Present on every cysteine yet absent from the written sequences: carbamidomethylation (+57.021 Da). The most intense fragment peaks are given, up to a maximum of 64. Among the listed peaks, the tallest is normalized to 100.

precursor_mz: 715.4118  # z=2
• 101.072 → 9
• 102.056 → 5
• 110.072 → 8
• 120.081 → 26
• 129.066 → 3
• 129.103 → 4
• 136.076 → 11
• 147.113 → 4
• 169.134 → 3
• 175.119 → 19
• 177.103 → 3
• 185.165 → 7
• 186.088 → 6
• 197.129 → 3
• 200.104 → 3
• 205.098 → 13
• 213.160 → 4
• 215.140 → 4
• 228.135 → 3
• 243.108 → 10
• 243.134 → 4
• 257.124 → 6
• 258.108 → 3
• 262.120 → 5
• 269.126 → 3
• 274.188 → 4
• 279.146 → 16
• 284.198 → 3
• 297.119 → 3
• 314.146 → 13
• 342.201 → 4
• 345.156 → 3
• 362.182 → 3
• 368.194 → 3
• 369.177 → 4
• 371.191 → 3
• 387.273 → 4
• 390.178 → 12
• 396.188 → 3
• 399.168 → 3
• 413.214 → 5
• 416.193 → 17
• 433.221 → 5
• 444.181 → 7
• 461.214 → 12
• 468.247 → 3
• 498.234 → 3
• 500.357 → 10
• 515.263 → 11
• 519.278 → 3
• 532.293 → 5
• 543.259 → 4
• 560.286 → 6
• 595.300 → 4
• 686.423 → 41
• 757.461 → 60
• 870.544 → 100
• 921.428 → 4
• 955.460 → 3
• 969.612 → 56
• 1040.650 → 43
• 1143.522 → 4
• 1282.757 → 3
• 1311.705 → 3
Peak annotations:
immonium Q 101.072
immonium E 102.056
immonium F 120.081
AG internal 129.066
y1 175.119
a2 177.103
VL-CO internal 185.165
GQ internal 186.088
QA internal 200.104
b2 205.098
VL internal 213.160
EI-CO internal 215.140
GGQ internal 243.108
EI internal 243.134
GQA internal 257.124
AGE internal 258.108
b3 262.120
y2 274.188
AVL internal 284.198
GGQA internal 314.146
a4 362.182
LAGE internal 371.191
y3 387.273
b4 390.178
a5 433.221
b5 461.214
y4 500.357
a6 532.293
b6-NH3 543.259
b6 560.286
y6 686.423
y7 757.461
y8 870.544
y9 969.612
y10 1040.650
y13 1282.757
Match: FGGQAVLAGEILVR
Confidence: confident
Other possibilities: none in contention
Modified residues: none
Elemental formula: C65H108N18O18
Monoisotopic mass: 1428.8089 Da
Matched intensity: 78%
Bond coverage: 12 of 13
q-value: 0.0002
From protein: Large ribosomal subunit protein bL27 (rpmA, A0ABY3Z695)
Residues: 26-39
Precursor neutral mass: 1428.809 Da
Residues the ladder does not order: G9-E10

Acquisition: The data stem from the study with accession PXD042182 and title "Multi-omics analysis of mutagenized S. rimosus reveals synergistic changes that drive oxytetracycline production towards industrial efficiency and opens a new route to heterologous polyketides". Organism(s): Streptomyces rimosus subsp. rimosus. Experimental condition: material: cells. For digestion, trypsin was used. Tandem mass spectra were obtained on Q Exactive HF. The peak lists were processed by MaxQuant, which moves fragments of known charge to their 1+ m/z.